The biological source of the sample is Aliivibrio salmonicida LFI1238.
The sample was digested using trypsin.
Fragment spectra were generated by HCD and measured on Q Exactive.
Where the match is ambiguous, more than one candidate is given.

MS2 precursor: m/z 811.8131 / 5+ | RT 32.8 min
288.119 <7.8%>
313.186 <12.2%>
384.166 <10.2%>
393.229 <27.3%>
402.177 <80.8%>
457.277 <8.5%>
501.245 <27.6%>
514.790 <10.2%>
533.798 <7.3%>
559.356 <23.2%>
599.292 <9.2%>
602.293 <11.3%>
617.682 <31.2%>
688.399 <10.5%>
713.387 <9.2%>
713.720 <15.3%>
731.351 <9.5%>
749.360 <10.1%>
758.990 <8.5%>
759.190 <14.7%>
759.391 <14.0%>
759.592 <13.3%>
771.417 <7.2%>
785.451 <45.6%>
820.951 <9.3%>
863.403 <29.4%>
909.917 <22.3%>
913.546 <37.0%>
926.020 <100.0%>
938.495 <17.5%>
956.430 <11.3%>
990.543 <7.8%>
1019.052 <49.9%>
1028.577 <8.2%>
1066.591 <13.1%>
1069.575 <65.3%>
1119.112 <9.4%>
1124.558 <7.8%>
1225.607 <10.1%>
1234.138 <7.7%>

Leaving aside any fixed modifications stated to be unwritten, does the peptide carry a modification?
The answer is no.

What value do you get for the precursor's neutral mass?
The m/z less the proton mass (1.00728), all multiplied by 5, is 4054.029 Da.

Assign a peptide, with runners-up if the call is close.
  TYHVTFNPSKVEGQDDVTGEPLVIREDDKPETVLAR [0.99]

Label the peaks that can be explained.
559.356 is y5 | 688.399 is y6 | 785.451 is y7 | 393.229 is y7 2+ | 913.546 is y8 | 457.277 is y8 2+ | 1028.577 is y9 | 514.790 is y9 2+ | 771.417 is y13 2+ | 820.951 is y14 2+ | 926.020 is y16 2+ | 617.682 is y16 3+ | 990.543 is y17 2+ | 1019.052 is y18 2+ | 1069.575 is y19 2+ | 713.387 is y19 3+ | 1119.112 is y20 2+ | 1234.138 is y22 2+ | 758.990 is y34 5+ | 402.177 is b3 | 501.245 is b4 | 602.293 is b5 | 749.360 is b6 | 863.403 is b7 | 909.917 is b16 2+ | 384.166 is b3-H2O | 731.351 is b6-H2O | 288.119 is internal TGE | 313.186 is internal PSK | 713.720 is y19 3+ isotope | 759.190 is y34 5+ isotope | 759.391 is y34 5+ 2nd isotope | 759.592 is y34 5+ 3rd isotope